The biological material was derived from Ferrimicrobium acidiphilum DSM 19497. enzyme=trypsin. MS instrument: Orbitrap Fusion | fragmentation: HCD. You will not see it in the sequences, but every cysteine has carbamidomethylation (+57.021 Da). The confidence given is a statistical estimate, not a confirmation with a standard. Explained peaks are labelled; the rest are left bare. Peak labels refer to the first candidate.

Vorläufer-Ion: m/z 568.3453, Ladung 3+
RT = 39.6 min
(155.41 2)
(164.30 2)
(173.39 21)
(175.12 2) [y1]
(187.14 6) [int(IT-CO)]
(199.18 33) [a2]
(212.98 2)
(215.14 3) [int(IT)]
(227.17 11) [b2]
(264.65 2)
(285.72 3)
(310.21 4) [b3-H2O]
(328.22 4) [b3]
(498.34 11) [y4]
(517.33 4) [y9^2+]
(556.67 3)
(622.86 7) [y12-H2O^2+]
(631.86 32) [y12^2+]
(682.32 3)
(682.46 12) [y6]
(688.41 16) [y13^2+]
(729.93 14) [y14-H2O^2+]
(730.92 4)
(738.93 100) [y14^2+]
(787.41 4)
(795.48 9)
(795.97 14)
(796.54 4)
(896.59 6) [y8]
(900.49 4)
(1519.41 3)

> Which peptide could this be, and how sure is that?
* IITIGGDHTIALPLLR (prob. 99%)

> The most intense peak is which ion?
What appears at m/z 738.93 is y14^2+, namely the last 14 residues (TIGGDHTIALPLLR), charge 2+.

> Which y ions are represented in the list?
y1, y4, y6, y8, y9, y12, y13 and y14.

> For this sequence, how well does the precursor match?
From the calculated m/z, 568.3453, an error of 0.0 ppm follows.